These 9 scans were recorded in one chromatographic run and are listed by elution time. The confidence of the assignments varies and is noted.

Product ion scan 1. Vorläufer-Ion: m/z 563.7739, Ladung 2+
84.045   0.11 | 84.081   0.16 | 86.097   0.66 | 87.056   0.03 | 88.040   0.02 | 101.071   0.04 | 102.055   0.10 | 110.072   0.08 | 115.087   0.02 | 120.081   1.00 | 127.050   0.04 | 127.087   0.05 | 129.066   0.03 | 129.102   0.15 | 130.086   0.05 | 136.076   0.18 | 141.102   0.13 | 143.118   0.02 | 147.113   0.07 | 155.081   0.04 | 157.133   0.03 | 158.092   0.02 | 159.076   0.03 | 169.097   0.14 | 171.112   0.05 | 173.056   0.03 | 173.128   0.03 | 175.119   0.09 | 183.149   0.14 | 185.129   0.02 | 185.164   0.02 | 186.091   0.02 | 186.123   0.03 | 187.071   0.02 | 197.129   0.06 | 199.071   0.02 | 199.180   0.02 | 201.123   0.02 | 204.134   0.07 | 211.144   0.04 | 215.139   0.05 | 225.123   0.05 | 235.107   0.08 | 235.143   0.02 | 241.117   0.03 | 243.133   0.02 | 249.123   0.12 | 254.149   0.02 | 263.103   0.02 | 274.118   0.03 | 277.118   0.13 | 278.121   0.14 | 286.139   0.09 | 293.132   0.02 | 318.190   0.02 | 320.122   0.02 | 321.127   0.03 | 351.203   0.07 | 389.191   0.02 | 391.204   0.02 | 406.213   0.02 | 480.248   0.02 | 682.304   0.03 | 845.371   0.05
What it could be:
#1 APIYSN[Deamidated]EFGK | fairly high
Calculated mass: 1125.5342 Da; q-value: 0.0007; Stretches of unproven order: A1-P2, S5-N6
Assigned peaks: immonium E-H2O (84.045), immonium K-NH3 (84.081), immonium L/I (86.097), immonium E (102.055), immonium F (120.081), y(1)-H2O (129.102), y(1)-NH3 (130.086), immonium Y (136.076), a(2) (141.102), y(1) (147.113), b(2) (169.097), int PI-CO (183.149), y(2)-H2O (186.123), y(2) (204.134), int PI (211.144), int EF-CO (249.123), int EF (277.118), y(3) (351.203), y(4) (480.248), y(6) (682.304), y(7) (845.371)

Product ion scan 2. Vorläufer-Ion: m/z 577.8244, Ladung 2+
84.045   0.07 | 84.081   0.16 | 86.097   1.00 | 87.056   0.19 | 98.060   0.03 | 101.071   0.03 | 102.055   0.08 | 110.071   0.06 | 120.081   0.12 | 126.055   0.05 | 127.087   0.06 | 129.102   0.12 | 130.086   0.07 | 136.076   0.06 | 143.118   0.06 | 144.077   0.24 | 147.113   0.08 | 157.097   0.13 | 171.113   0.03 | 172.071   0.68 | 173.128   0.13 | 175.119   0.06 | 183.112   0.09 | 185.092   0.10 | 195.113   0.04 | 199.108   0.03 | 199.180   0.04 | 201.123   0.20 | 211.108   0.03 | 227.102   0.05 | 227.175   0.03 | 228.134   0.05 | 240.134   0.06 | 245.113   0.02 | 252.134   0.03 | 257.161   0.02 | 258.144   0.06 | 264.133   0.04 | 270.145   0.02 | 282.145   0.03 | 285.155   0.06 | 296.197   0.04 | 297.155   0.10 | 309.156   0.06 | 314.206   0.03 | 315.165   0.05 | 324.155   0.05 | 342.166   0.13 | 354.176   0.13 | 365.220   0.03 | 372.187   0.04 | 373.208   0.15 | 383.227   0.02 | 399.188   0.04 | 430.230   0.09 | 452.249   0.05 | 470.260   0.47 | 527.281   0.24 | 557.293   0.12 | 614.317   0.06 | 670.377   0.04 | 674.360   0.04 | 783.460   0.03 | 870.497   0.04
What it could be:
#1 [Carbamidomethyl]-GGLSIISPPEK | medium
Assigned peaks: immonium E-H2O (84.045), immonium K-NH3 (84.081), immonium L/I (86.097), a(1) (87.056), immonium E (102.055), y(1)-H2O (129.102), y(1)-NH3 (130.086), int GL-CO (143.118), a(2) (144.077), y(1) (147.113), int SP-CO (157.097), int GL (171.113), b(2) (172.071), int LS-CO (173.128), int LS-H2O (183.112), int SP (185.092), int PP (195.113), int PE-CO (199.108), int II-CO (199.180), int LS (201.123), int PE (227.102), int II (227.175), a(3) (257.161), y(2)-H2O (258.144), int SPP-H2O (264.133), y(5)-H2O²⁺ (270.145), int SPP (282.145), b(3) (285.155), int LSI-H2O (296.197), int LSI (314.206), int PPE (324.155), b(4)-H2O (354.176), b(4) (372.187), y(3) (373.208), y(7)-H2O²⁺ (383.227), y(4)-H2O (452.249), y(4) (470.260), y(5) (557.293), y(6) (670.377), y(7) (783.460), y(8) (870.497)

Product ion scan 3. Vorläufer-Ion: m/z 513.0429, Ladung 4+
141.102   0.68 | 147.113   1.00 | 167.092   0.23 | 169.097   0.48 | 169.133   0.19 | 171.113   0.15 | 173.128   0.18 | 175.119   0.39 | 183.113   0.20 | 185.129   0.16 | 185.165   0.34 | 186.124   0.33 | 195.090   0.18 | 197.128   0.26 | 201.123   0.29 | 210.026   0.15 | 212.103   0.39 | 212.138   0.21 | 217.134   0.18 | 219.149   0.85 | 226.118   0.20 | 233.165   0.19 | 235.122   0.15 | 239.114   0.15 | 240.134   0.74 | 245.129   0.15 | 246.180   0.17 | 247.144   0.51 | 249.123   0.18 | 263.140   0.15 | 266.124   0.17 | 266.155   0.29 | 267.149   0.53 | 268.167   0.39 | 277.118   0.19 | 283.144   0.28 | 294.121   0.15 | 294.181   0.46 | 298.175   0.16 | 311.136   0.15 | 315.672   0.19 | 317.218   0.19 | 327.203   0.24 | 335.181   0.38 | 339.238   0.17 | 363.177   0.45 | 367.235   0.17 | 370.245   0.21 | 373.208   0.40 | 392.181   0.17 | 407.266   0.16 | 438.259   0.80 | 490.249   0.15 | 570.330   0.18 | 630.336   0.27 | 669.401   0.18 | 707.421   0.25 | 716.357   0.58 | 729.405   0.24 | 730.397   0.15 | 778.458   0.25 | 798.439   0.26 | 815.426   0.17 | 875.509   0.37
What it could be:
#1 [Carbamidomethyl]-AKLSSGDVFVIPAGHPVAVK | very low
#2 AK[Carbamidomethyl]LSSGDVFVIPAGHPVAVK | very low
Positional isomers that this scan does not fully resolve.
Assigned peaks, taking the likeliest candidate: y(1) (147.113), int PAG (226.118), b(2)-NH3 (240.134), y(2) (246.180), int AGH (266.124), int PVA (268.167), y(3) (317.218), int PAGH (363.177), int PVAV (367.235), b(3) (370.245), y(9)²⁺ (438.259), y(7) (707.421), b(7) (716.357), y(8) (778.458), b(8) (815.426), y(9) (875.509)

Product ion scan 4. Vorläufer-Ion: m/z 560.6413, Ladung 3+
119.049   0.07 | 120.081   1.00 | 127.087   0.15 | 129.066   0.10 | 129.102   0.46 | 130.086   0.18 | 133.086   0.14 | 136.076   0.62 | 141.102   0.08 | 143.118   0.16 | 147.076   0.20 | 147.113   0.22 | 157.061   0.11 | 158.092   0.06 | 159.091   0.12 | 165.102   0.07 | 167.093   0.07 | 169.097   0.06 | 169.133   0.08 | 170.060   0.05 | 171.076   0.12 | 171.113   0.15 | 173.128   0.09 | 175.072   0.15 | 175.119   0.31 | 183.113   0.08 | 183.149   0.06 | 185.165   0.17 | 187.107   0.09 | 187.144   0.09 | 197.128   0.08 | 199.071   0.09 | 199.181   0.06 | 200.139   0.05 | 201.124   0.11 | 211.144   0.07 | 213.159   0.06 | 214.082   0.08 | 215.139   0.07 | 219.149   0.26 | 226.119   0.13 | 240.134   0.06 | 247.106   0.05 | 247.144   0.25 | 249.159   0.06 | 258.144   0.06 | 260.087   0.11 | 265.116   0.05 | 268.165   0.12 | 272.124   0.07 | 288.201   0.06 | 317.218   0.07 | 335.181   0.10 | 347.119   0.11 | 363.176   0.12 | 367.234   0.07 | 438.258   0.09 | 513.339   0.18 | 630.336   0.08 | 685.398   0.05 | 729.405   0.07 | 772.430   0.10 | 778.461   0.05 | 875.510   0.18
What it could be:
#1 SSGDVFVIPAGHPVAVK | fairly high
Calculated mass: 1678.9043 Da; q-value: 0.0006; Stretches of unproven order: G3-D4, V5-I8, A10-H12, P13-V14, A15-V16
Assigned peaks: immonium F (120.081), y(1)-H2O (129.102), y(1)-NH3 (130.086), a(2) (147.076), y(1) (147.113), b(2)-H2O (157.061), b(2) (175.072), b(3)-H2O (214.082), int PAG (226.119), int SGD (260.087), int PVA (268.165), int GDV (272.124), y(3) (317.218), b(4) (347.119), int PAGH (363.176), int PVAV (367.234), y(9)²⁺ (438.258), y(5) (513.339), y(8) (778.461), y(9) (875.510)

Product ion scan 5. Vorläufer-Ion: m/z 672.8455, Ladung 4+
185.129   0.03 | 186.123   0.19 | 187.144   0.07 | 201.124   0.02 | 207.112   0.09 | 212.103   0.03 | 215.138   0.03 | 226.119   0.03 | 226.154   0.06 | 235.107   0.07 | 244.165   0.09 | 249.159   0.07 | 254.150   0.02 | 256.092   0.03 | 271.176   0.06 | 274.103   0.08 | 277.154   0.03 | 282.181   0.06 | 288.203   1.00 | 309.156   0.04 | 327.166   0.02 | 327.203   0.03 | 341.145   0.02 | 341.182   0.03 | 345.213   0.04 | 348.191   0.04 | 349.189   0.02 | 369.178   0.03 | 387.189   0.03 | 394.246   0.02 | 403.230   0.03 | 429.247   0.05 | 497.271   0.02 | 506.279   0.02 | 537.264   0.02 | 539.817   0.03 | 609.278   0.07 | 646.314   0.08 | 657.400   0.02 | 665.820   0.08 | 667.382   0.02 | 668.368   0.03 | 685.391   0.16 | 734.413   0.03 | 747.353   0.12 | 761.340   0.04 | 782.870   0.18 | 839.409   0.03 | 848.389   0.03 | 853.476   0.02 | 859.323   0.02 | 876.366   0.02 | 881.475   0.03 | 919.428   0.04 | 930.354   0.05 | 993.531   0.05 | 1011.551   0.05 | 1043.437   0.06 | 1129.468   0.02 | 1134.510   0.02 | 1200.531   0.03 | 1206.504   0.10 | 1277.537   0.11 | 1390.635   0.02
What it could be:
#1 GDTIK[Carbamidomethyl]LPAGTIAYLANRDDNEDLR | medium
Assigned peaks: int IA (185.129), int TI-CO (187.144), int AY-CO (207.112), int TI (215.138), int PAG (226.119), int AY (235.107), int YL-CO (249.159), b(3)-H2O (256.092), y(2)-NH3 (271.176), b(3) (274.103), int YL (277.154), int LPA (282.181), y(2) (288.203), int PAGT (327.166), int IAY (348.191), b(4)-H2O (369.178), b(4) (387.189), y(3) (403.230), b(10)-H2O²⁺ (497.271), b(10)²⁺ (506.279), y(10)²⁺ (609.278), y(5) (646.314), y(11)²⁺ (665.820), b(6)-H2O (667.382), b(6)-NH3 (668.368), b(6) (685.391), y(12)²⁺ (747.353), y(6) (761.340), y(13)²⁺ (782.870), y(14)²⁺ (839.409), b(8) (853.476), y(7) (876.366), b(10)-H2O (993.531), b(10) (1011.551), y(10)-NH3 (1200.531)

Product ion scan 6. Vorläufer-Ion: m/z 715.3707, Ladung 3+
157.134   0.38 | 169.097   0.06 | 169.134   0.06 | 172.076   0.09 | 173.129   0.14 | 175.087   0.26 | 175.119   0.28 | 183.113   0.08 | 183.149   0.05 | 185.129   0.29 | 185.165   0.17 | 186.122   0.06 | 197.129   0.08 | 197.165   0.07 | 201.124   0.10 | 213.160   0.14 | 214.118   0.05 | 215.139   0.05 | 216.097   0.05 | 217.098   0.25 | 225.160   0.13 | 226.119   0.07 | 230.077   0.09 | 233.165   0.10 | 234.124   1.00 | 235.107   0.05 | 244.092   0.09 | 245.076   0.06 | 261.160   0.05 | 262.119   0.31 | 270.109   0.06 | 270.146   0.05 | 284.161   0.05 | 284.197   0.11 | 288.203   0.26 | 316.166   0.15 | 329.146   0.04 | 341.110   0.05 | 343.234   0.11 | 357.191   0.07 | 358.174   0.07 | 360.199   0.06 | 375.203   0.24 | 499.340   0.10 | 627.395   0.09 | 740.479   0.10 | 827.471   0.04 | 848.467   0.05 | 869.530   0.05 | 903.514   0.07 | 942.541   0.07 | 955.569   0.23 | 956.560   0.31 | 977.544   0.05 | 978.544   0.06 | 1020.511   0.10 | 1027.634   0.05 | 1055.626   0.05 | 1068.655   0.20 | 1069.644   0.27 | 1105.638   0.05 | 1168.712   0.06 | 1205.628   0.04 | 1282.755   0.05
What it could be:
#1 NFLAGDEDNVISQ[Deamidated]IQRPVK | fairly high
Calculated mass: 2143.0909 Da; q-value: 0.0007; Stretches of unproven order: N1-F2, A4-D8, P17-K19
Assigned peaks: a(2) (234.124), int AGD (244.092), b(2) (262.119), int DNV (329.146), y(3) (343.234), b(3)-H2O (357.191), b(3)-NH3 (358.174), b(3) (375.203), y(4) (499.340), y(5) (627.395), y(6) (740.479), y(7) (869.530), y(8) (956.560), y(9) (1069.644), y(10) (1168.712), y(11) (1282.755)

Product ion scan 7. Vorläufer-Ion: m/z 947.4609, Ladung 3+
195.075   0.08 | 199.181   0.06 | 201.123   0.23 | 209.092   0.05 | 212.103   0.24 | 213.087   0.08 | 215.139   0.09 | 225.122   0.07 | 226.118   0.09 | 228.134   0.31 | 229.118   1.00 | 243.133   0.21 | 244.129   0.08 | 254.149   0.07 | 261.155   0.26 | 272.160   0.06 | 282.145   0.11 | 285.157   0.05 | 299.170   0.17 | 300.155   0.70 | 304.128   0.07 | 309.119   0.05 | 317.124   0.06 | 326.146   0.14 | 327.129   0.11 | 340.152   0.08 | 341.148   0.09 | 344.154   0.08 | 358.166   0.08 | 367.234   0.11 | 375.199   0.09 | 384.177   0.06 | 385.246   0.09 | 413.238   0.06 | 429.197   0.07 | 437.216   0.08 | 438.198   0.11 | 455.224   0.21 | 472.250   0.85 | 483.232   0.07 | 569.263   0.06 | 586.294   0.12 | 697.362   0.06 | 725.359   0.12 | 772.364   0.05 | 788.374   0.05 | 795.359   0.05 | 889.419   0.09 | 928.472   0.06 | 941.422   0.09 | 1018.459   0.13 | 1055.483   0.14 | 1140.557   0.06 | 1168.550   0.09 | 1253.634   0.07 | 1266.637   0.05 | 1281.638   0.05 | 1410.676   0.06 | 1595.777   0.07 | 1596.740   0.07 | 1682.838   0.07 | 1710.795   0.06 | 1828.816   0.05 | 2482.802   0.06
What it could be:
#1 LDALEPDNRIESEGGLIETW[Oxidation]NPNNK | medium
Assigned peaks: a(2) (201.123), int NP (212.103), int PD (213.087), int LE-CO (215.139), int LE-H2O (225.122), int GGL (228.134), b(2) (229.118), int LE (243.133), y(2)-NH3 (244.129), y(2) (261.155), a(3) (272.160), b(3)-H2O (282.145), b(3) (300.155), int TW[Oxidation] (304.128), int W[Oxidation]N (317.124), int NPN (326.146), int PDN (327.129), y(3) (375.199), a(4) (385.246), b(4) (413.238), int DALE (429.197), y(4)-NH3 (455.224), y(4) (472.250), int PDNR (483.232), y(5)-NH3 (569.263), y(5) (586.294), int PDNRIE (725.359), y(6) (788.374), y(7) (889.419), y(8) (1018.459), b(11) (1266.637), b(15) (1596.740)

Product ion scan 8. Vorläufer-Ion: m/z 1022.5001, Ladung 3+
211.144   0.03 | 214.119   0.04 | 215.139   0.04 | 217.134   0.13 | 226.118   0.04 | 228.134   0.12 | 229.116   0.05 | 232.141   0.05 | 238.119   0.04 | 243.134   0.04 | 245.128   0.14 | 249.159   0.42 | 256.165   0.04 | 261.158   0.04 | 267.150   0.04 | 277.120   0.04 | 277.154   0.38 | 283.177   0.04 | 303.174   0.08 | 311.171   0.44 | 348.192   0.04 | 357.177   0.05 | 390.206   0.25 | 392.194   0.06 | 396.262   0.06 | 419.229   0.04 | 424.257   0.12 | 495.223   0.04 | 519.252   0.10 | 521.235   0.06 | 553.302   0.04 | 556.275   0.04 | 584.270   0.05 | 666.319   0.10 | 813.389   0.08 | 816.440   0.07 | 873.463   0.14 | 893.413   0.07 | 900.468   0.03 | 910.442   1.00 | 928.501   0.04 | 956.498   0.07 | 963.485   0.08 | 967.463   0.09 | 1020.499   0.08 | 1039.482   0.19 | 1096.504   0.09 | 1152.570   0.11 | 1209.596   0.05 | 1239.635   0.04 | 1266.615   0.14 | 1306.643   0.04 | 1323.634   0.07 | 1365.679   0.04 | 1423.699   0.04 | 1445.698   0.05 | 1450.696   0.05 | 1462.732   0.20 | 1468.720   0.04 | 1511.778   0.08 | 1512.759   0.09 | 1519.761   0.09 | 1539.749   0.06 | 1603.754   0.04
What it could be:
#1 LYIAAFH[Carbamidomethyl]M[Oxidation]PPSSGSAPVNLEPFFESAGR | medium
Assigned peaks: int VN (214.119), int LE-CO (215.139), int PF-CO (217.134), int NL (228.134), y(2) (232.141), int LE (243.134), int PF (245.128), a(2) (249.159), int IAA (256.165), int FE (277.120), b(2) (277.154), y(3) (303.174), int PVN (311.171), int YIA (348.192), int NLE (357.177), y(4) (390.206), int PFF (392.194), int YIAA (419.229), int PVNL (424.257), y(5) (519.252), int PVNLE (553.302), y(6) (666.319), y(7) (813.389), b(7) (873.463), y(8)-NH3 (893.413), y(8) (910.442), b(8)-CH4SO (956.498), b(8) (1020.499), y(9) (1039.482), y(10) (1152.570), y(11) (1266.615), y(12) (1365.679), b(13) (1445.698), y(13) (1462.732), b(14)-CH4SO (1468.720), b(15)-CH4SO (1539.749), b(15) (1603.754)

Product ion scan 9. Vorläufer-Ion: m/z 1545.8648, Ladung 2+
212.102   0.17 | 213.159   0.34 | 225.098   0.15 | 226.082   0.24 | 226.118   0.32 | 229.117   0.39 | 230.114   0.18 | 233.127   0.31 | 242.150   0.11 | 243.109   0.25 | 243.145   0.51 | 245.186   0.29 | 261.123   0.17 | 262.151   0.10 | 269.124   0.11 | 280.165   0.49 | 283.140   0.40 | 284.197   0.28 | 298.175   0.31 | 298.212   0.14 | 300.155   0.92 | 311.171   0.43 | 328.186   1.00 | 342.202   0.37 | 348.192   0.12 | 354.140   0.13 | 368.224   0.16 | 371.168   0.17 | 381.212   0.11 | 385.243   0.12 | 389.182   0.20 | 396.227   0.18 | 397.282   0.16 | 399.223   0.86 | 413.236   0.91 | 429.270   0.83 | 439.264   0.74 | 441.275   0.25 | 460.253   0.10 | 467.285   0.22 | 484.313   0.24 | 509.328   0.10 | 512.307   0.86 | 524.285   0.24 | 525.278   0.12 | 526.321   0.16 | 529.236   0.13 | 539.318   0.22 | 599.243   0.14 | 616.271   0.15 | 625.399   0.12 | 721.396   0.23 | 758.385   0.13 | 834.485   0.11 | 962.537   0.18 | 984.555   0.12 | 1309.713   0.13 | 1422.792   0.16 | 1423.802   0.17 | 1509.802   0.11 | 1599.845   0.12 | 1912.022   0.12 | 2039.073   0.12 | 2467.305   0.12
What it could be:
#1 VLDLAIPVNKPGQLQSFLLSGTQNQPSLL | medium
Assigned peaks: b(2) (213.159), y(2) (245.186), int PSL-H2O (280.165), int PGQ (283.140), int PSL (298.175), int LAI (298.212), int DLA (300.155), int PVN (311.171), b(3) (328.186), int LDL (342.202), int SFL (348.192), int QNQ (371.168), int PGQL (396.227), int LDLA (413.236), y(4) (429.270), int PVNK (439.264), b(4) (441.275), a(5) (484.313), b(5) (512.307), int PGQLQ (524.285), y(5)-H2O (539.318), b(6) (625.399)

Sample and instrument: Peptides were generated by digestion with trypsin. Note that fragmentation was by HCD.